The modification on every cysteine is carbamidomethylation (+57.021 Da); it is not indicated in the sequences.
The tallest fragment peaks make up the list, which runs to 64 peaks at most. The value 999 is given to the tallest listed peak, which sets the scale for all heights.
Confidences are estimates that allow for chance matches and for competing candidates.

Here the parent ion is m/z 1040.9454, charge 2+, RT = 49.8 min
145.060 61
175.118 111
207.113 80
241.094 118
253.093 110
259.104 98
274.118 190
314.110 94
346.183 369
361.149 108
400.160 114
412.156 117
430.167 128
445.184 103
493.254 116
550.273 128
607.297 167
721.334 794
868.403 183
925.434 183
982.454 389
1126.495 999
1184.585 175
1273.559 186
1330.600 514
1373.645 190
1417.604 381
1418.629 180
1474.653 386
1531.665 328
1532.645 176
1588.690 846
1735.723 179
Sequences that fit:
1. GGGSSFGGGSGFSGGGFGGGGFGGGR, 0.99
Chemical formula: C88H121N29O31; Intensity explained: 79%; Backbone bonds with an ion: 17 of 25; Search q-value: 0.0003; Measured neutral mass: 2079.876 Da; Peptide ends: one end was not made by the enzyme; Residues the ladder does not order: G1-S4, S5-F6, G9-S10, S13-G14
Annotation: 145.060 = int. GS, 175.118 = y1+, 241.094 = b4-H2O+, 259.104 = b4+, 346.183 = y4+, 493.254 = y5+, 550.273 = y6+, 607.297 = y7+, 721.334 = y9+, 868.403 = y10+, 925.434 = y11+, 982.454 = y12+, 1126.495 = y14+, 1273.559 = y15+, 1330.600 = y16+, 1417.604 = b18+, 1474.653 = y18+, 1531.665 = y19+, 1588.690 = y20+, 1735.723 = b22+

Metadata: This sample is of Homo sapiens origin. Sample conditions: material: skin, inner arm (sun-protected). Proteolytic enzyme: trypsin. Acquired on LTQ Orbitrap Velos.